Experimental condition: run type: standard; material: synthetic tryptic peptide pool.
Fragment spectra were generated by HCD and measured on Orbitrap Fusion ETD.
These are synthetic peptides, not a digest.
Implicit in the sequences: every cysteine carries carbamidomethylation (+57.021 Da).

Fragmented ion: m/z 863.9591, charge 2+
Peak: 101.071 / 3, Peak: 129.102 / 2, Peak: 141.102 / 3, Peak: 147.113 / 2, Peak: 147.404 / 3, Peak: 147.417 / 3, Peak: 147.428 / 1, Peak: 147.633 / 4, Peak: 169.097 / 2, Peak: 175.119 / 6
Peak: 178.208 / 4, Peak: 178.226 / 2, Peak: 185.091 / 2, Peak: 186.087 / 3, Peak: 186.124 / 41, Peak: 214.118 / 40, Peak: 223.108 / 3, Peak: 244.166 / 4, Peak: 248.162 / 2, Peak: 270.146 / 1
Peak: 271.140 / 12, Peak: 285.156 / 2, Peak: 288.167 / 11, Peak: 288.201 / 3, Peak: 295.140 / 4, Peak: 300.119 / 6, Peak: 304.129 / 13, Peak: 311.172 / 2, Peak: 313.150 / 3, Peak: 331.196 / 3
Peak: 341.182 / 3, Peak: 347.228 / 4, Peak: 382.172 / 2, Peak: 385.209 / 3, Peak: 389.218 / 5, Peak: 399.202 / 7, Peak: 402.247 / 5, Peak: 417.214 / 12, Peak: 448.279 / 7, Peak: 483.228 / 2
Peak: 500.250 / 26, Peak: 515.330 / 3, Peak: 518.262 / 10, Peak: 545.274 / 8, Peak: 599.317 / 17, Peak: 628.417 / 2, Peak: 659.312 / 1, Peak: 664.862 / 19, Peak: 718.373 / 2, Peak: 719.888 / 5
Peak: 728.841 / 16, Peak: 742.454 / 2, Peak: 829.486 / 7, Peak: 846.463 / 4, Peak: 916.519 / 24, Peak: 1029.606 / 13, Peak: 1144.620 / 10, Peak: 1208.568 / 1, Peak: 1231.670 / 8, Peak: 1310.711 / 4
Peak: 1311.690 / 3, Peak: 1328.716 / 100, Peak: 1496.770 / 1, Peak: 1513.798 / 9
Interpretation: NVGQPSDISSNLLNIR
Reliability: 99%
Precursor error: +1.6 ppm
Cleavages seen: 14 of 15
Neutral mass: 1725.904 Da
Annotation:
Peak: 101.071 / 3 [immonium Q], Peak: 129.102 / 2 [none], Peak: 141.102 / 3 [none], Peak: 147.113 / 2 [none], Peak: 147.404 / 3 [none], Peak: 147.417 / 3 [none], Peak: 147.428 / 1 [none], Peak: 147.633 / 4 [none], Peak: 169.097 / 2 [none], Peak: 175.119 / 6 [y1]
Peak: 178.208 / 4 [none], Peak: 178.226 / 2 [none], Peak: 185.091 / 2 [internal PS], Peak: 186.087 / 3 [internal GQ], Peak: 186.124 / 41 [a2], Peak: 214.118 / 40 [b2], Peak: 223.108 / 3 [none], Peak: 244.166 / 4 [none], Peak: 248.162 / 2 [none], Peak: 270.146 / 1 [none]
Peak: 271.140 / 12 [b3], Peak: 285.156 / 2 [internal VGQ], Peak: 288.167 / 11 [none], Peak: 288.201 / 3 [y2], Peak: 295.140 / 4 [internal QPS-H2O], Peak: 300.119 / 6 [internal PSD], Peak: 304.129 / 13 [none], Peak: 311.172 / 2 [none], Peak: 313.150 / 3 [internal QPS], Peak: 331.196 / 3 [none]
Peak: 341.182 / 3 [none], Peak: 347.228 / 4 [none], Peak: 382.172 / 2 [b4-NH3], Peak: 385.209 / 3 [none], Peak: 389.218 / 5 [none], Peak: 399.202 / 7 [b4], Peak: 402.247 / 5 [y3], Peak: 417.214 / 12 [none], Peak: 448.279 / 7 [none], Peak: 483.228 / 2 [none]
Peak: 500.250 / 26 [none], Peak: 515.330 / 3 [y4], Peak: 518.262 / 10 [none], Peak: 545.274 / 8 [none], Peak: 599.317 / 17 [none], Peak: 628.417 / 2 [y5], Peak: 659.312 / 1 [none], Peak: 664.862 / 19 [y12++], Peak: 718.373 / 2 [none], Peak: 719.888 / 5 [y13-H2O++]
Peak: 728.841 / 16 [none], Peak: 742.454 / 2 [y6], Peak: 829.486 / 7 [y7], Peak: 846.463 / 4 [none], Peak: 916.519 / 24 [y8], Peak: 1029.606 / 13 [y9], Peak: 1144.620 / 10 [y10], Peak: 1208.568 / 1 [none], Peak: 1231.670 / 8 [y11], Peak: 1310.711 / 4 [y12-H2O]
Peak: 1311.690 / 3 [y12-NH3], Peak: 1328.716 / 100 [y12], Peak: 1496.770 / 1 [y14-NH3], Peak: 1513.798 / 9 [y14]